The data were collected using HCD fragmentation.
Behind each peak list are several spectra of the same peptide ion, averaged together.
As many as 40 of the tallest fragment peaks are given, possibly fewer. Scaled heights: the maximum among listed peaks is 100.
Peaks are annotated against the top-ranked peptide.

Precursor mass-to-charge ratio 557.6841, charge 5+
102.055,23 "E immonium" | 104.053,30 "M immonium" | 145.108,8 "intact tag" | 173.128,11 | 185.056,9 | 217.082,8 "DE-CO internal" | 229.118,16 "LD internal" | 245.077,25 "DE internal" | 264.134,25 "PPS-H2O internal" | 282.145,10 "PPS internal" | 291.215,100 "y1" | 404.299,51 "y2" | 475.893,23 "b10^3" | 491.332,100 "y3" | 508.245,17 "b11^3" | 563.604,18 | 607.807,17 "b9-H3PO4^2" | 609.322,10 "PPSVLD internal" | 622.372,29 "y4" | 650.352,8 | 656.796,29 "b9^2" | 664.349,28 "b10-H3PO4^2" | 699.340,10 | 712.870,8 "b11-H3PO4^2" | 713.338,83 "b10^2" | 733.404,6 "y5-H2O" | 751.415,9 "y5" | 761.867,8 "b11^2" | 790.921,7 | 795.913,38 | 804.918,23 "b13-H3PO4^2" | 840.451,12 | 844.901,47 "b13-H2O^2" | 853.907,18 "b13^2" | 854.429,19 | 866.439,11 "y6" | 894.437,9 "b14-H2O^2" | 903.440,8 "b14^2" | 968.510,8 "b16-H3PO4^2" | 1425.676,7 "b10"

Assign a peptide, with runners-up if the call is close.
(+144.10)-RMS(+79.97)LEGREELPPSVLDEMSLK(+144.10)
Assignment confidence: 0.99

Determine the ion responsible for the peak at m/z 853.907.
m/z 853.907 = b13^2; the first 13 residues (RMSLEGREELPPS), charge 2+.

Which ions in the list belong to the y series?
y1, y2, y3, y4, y5 and y6.